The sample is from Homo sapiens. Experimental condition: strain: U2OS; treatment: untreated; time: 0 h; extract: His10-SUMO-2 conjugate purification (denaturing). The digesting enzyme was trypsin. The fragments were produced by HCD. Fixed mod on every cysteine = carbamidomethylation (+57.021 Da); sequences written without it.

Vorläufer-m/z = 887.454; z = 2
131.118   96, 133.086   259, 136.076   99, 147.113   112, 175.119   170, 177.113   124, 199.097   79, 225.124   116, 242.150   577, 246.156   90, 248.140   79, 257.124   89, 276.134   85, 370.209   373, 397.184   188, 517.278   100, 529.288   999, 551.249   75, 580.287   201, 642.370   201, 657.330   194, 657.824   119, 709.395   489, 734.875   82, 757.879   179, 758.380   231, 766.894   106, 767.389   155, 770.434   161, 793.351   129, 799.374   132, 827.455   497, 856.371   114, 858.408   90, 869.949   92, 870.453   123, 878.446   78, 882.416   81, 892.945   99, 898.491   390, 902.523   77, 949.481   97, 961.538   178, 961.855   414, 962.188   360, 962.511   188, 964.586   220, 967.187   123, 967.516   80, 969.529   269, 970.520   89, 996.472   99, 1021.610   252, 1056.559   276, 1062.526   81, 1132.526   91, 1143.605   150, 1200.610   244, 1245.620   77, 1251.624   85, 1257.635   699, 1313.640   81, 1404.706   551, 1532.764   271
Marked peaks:
m/z 175.119: y1 +R
m/z 246.156: y2 +A
m/z 529.288: y4 +PW
m/z 642.370: y5 +L
m/z 770.434: y7 +GA
m/z 827.455: y8 +G
m/z 898.491: y9 +A
m/z 969.529: y10 +A
m/z 1056.559: y11 +S
m/z 1200.610: y13 +GS
m/z 1257.635: y14 +G
m/z 1404.706: y15 +F
m/z 1532.764: y16 +Q
m/z 242.150: b2 +LQ
m/z 370.209: b3 +Q
m/z 517.278: b4 +F
m/z 1245.620: b14
m/z 757.879: y16-H2O(2+)
m/z 758.380: y16-NH3(2+)
m/z 225.124: b2-NH3
m/z 858.408: b9-H2O
m/z 878.446: parent-H2O(2+)
m/z 248.140: QF-CO internal
m/z 257.124: QQ internal
m/z 276.134: QF internal
First choice: LQQFGGSSAAGGALPWAR
Chance of being right: 99%
Modifications: none | Elemental formula: C79H120N24O23 | Theoretical neutral mass: 1772.8958 Da | Share of listed intensity explained: 54% | Backbone bonds with an ion: 13 of 17 | Protein's organism: Homo sapiens | Order not fixed by the main ion series: L1-Q2, G6-S7, G12-A13, P15-W16